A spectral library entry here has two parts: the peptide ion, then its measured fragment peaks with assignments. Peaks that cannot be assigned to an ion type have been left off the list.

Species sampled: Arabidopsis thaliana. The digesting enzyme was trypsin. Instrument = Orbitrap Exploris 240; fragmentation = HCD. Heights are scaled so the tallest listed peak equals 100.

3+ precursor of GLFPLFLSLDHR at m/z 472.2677
120.0811  100 [imm(F)]
143.1184  44 [a2+]
171.1132  9 [b2+]
173.1292  27 [int. LS-CO]
175.1201  10 [y1+]
183.1499  28 [int. PL-CO]
201.1244  7 [int. LS]
211.1445  22 [int. PL]
233.1653  5 [int. LF-CO]
245.1306  6 [int. FP]
261.1611  9 [int. LF]
312.1801  27 [y2+]
358.2152  6 [int. LFP]
549.3123  5 [y9++]
627.3258  13 [y5+]
740.4057  12 [y6+]
887.4746  20 [y7+]
1000.5624  7 [y8+]
Probability correct: 99%

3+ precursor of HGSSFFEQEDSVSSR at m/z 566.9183
110.0715  31 [imm(H)]
120.0811  100 [imm(F)]
175.1197  23 [y1+]
349.1838  21 [y3+]
448.2464  11 [y4+]
516.2189  22 [b5+]
535.2822  19 [y5+]
650.3146  22 [y6+]
663.2899  26 [b6+]
779.3576  13 [y7+]
Probability correct: 99%